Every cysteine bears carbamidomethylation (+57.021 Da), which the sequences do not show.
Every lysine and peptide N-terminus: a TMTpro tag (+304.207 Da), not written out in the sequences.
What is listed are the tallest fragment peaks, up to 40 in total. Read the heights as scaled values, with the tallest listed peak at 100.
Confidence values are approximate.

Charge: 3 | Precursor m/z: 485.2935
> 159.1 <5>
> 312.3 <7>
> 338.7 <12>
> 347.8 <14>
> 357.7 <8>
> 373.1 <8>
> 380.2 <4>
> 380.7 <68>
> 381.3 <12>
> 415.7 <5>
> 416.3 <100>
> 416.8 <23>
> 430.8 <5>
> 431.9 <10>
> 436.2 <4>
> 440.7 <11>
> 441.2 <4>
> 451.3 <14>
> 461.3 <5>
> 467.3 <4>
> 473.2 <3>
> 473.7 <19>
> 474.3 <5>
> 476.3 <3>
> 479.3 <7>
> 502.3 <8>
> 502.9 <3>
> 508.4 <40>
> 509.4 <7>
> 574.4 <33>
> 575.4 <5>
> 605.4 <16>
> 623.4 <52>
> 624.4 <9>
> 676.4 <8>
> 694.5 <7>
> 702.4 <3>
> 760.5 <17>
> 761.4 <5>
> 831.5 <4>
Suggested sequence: GVLWADGK
P(correct): 99%
Competing matches: none
Elemental formula: C55[13C]14H110N12[15N]4O17 | Calculated mass: 1452.8586 Da | Matched intensity: 83% | Cleavages seen: 6 of 7 | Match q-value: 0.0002 | Protein match: peptidylprolyl isomerase (KY5_1441c, A0A291Q428) | Location: 253-260 | Protein's organism: Streptomyces formicae | Neutral mass: 1452.859 Da | Residues the ladder does not order: G1-V2
Fragment ions: 159.1 = Imm-W | 312.3 = y3(2+) | 338.7 = y4-18(2+) | 347.8 = y4(2+) | 380.7 = b4(2+) | 416.3 = b5(2+) | 431.9 = y5-18(2+) | 440.7 = y5(2+) | 451.3 = y1 | 461.3 = b2 | 473.7 = b6(2+) | 502.3 = b7(2+) | 508.4 = y2 | 509.4 = y2+i | 574.4 = b3 | 575.4 = b3+i | 605.4 = y3-18 | 623.4 = y3 | 624.4 = y3+i | 676.4 = y4-18 | 694.5 = y4 | 760.5 = b4 | 761.4 = b4+i | 831.5 = b5

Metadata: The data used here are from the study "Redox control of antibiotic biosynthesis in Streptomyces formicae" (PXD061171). The biological material was derived from Streptomyces formicae. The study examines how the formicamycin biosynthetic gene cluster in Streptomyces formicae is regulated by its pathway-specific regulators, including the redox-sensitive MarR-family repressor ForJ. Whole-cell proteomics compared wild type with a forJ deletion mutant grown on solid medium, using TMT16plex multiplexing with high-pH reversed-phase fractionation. Experimental condition: material: whole-cell biomass; medium: SFM agar; time: 5 days growth. Proteolytic enzyme: trypsin. Precursors were fragmented using CID; instrument: Orbitrap Eclipse. Fragment m/z values are accurate only to about 0.5.